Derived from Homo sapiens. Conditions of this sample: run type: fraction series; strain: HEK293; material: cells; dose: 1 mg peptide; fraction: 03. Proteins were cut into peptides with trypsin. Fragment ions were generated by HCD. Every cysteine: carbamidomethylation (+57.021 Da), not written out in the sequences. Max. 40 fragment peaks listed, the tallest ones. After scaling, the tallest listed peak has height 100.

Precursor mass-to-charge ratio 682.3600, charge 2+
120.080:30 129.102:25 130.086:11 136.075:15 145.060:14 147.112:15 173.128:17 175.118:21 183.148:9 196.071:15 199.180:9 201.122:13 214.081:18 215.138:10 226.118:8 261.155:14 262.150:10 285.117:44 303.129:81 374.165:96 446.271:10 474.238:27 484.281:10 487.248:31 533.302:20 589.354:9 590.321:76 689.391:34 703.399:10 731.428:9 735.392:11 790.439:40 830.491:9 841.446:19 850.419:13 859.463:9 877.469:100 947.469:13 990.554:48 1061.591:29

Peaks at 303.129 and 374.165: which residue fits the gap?
The residue matching the gap of 71.036 is alanine (A), residue mass 71.037.

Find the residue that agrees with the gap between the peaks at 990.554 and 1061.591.
With a residue mass of 71.037, alanine (A) matches the gap of 71.037.

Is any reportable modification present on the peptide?
Yes, as follows: carbamylation on the N-terminus.

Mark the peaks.
y1 (175.12), y2 (262.15), y4 (446.27), y5 (533.30), y6 (590.32), y7 (689.39), y8 (790.44), y9 (877.47), y10 (990.55), y11 (1061.59), b1 (145.06), b3 (303.13), b4 (374.17), b5 (487.25), y9-H2O (859.46), b2-H2O (214.08), b3-H2O (285.12), internal LS-CO (173.13), internal LS (201.12)

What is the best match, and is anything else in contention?
(carb)-TSAALSTVGSAISR (0.99)

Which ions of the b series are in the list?
b1, b3, b4 and b5.

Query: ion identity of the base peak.
The ion observed at m/z 877.469 is y9. It represents the last 9 residues (STVGSAISR), charge 1+.

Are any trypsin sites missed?
There are none.

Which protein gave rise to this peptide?
Tumor protein D54 (TPD52L2, O43399), residues 140 to 153.